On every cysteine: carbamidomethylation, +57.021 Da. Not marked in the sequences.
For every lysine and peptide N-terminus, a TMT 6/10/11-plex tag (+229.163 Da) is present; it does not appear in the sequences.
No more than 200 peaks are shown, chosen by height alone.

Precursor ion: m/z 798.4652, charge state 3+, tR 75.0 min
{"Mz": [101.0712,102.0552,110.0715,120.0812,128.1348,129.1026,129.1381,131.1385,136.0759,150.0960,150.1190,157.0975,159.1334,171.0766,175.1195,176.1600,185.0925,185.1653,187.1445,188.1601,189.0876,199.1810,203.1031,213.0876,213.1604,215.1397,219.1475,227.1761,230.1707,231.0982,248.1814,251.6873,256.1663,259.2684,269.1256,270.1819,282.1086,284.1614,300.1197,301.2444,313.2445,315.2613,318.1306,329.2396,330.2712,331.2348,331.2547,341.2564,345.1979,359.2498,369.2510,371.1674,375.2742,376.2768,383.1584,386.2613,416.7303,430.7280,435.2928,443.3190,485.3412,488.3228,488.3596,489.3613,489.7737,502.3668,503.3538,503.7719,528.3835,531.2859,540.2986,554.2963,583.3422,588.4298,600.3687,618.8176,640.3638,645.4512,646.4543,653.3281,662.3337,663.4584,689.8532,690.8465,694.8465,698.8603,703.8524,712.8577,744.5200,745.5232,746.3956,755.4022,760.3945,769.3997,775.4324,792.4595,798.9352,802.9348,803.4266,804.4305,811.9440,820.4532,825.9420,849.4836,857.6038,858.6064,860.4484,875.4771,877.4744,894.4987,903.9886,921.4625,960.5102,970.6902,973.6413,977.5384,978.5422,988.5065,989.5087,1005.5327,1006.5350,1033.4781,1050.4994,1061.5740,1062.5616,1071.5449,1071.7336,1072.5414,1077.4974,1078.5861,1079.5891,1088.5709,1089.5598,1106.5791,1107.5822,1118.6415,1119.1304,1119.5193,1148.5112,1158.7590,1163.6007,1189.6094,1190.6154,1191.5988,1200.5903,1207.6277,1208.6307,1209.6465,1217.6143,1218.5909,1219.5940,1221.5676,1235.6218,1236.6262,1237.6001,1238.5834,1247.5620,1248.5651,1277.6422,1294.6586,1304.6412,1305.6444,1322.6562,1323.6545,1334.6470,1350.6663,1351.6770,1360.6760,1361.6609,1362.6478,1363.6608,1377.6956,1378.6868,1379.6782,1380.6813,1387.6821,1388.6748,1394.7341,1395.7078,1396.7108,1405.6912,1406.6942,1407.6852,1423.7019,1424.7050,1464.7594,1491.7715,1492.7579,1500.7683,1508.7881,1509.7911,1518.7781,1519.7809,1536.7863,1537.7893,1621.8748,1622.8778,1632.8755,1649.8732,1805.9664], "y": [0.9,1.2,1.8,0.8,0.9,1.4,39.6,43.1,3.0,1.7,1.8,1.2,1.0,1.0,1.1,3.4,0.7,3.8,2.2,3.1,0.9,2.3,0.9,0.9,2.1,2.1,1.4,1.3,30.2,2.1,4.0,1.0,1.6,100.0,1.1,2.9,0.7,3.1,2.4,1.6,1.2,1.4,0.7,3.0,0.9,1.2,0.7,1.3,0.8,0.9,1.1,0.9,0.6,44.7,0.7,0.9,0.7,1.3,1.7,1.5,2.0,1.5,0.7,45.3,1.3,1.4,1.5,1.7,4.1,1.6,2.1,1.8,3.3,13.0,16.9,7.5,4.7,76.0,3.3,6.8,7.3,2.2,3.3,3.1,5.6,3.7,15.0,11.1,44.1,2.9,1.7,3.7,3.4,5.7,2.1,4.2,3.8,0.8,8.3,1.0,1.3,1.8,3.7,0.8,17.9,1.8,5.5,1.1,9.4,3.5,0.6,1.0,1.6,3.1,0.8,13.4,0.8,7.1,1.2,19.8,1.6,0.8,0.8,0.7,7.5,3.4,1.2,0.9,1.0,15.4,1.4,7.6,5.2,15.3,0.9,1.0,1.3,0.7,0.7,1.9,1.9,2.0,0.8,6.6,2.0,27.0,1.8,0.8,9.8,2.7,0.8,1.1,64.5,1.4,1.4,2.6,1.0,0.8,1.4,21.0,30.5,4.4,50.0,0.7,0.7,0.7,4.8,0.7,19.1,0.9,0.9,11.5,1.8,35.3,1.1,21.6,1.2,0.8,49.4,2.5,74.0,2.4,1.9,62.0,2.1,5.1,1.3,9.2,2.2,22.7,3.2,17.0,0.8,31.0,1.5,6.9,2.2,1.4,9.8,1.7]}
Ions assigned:
y1 376.2768
y2 489.3613
y3 588.4298
y4 645.4512
y5 744.5200
y6 857.6038
y7 970.6902
y8 1071.7336
y9 1158.7590
b1 329.2396
b2 485.3412
b3 600.3687
b5 820.4532
b6 877.4744
b7 1005.5327
b8 1106.5791
b9 1235.6218
b10 1322.6562
b11 1423.7019
b12 1536.7863
b13 1649.8732
b15 1805.9664
y1-NH3 359.2498
b3-NH3 583.3422
b4-NH3 640.3638
b5-NH3 803.4266
b6-NH3 860.4484
b6-NH3++ 430.7280
b7-NH3 988.5065
b8-H2O 1088.5709
b8-NH3 1089.5598
b9-H2O 1217.6143
b9-NH3 1218.5909
b10-H2O 1304.6412
b11-H2O 1405.6912
b12-H2O 1518.7781
a1 301.2444
a6 849.4836
a7 977.5384
a8 1078.5861
a9 1207.6277
a10 1294.6586
a11 1395.7078
a12 1508.7881
a13 1621.8748
precursor-H2O+++ 792.4595
int VG-CO 129.1026
int VG 157.0975
int ST-H2O 171.0766
int LV-CO 185.1653
int TL-CO 187.1445
int ST 189.0876
int LL-CO 199.1810
int TE-CO 203.1031
int TE-H2O 213.0876
int LV 213.1604
int TL 215.1397
int LL 227.1761
int TE 231.0982
int VGV 256.1663
int LVG 270.1819
int TES-H2O 300.1197
int TES 318.1306
int LVGV 369.2510
imm. Q 101.0712
imm. E 102.0552
imm. Y 136.0759
whole tag 230.1707
tag reporter 128.1348
tag reporter 129.1381
tag reporter 131.1385
y4 isotope 646.4543
y5 isotope 745.5232
b5-NH3 isotope 804.4305
y6 isotope 858.6064
a7 isotope 978.5422
b7-NH3 isotope 989.5087
b7 isotope 1006.5350
a8 isotope 1079.5891
b8 isotope 1107.5822
a9 isotope 1208.6307
b9-NH3 isotope 1219.5940
b9 isotope 1236.6262
b10-H2O isotope 1305.6444
b10 isotope 1323.6545
a11 isotope 1396.7108
b11-H2O isotope 1406.6942
b11 isotope 1424.7050
a12 isotope 1509.7911
b12-H2O isotope 1519.7809
b12 isotope 1537.7893
a13 isotope 1622.8778
Candidate: VRDGYGQTESTLLVGVLK
Confidence: firm, 99%
Modified residues: only the fixed ones
Formula: C101[13C]8H183N25[15N]2O32
Share of listed intensity explained: 72%
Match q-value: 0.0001
From protein: Uncharacterized acyl--CoA ligase YtcI (ytcI, C0SPB0)
Position in protein: 315-332
Species: Bacillus subtilis
Residues the ladder does not order: G4-Y5

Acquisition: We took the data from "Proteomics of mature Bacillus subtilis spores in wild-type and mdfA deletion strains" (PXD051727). Source species: Bacillus subtilis PY79. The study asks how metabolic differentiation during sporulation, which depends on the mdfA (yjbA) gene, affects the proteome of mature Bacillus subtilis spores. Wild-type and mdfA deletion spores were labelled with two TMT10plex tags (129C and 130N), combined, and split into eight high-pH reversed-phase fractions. Experimental condition: strain: PY79; material: mature spores; extract: high pH reversed-phase peptide fraction; fraction: 5. Protein cleavage by trypsin. Spectrometer: Orbitrap Fusion.